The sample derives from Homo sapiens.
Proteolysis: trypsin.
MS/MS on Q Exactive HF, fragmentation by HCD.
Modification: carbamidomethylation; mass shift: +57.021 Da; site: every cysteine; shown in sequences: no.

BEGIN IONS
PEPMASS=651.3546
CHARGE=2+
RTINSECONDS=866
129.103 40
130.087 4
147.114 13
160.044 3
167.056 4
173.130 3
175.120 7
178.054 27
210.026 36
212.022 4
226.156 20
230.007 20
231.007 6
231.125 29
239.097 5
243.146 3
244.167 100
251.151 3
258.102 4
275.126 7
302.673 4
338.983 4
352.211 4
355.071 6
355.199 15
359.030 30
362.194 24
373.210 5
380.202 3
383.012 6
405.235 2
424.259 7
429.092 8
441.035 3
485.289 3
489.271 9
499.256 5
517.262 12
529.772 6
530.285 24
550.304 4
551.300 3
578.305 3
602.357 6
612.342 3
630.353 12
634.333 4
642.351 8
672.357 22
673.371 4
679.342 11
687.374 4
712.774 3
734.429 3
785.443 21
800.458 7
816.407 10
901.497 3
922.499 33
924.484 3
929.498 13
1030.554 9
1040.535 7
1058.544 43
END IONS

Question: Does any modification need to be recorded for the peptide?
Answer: Negative.

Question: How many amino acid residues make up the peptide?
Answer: 12 residues.

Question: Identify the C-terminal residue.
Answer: Lysine, K.

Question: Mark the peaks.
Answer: 147.114 y1+, 244.167 y2+, 373.210 y3+, 672.357 y6+, 785.443 y7+, 922.499 y8+, 530.285 y9++, 243.146 b3+, 380.202 b4+, 517.262 b5+, 630.353 b6+, 687.374 b7+, 800.458 b8+, 929.498 b9+, 1058.544 b10+, 529.772 b10++, 578.305 b11++, 129.103 y1-H2O+, 130.087 y1-NH3+, 226.156 y2-H2O+, 355.199 y3-H2O+, 362.194 b4-H2O+, 499.256 b5-H2O+, 612.342 b6-H2O+, 1040.535 b10-H2O+, 352.211 a4+, 489.271 a5+, 602.357 a6+, 1030.554 a10+, 642.351 precursor-H2O++, 251.151 HL internal, 275.126 HH internal

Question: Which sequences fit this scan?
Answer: GGKHHLGLEEPK [99%]

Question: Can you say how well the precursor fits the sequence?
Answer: Error in ppm: +4.5 (calculated m/z 651.3517).

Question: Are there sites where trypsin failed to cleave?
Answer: 1, namely after K3.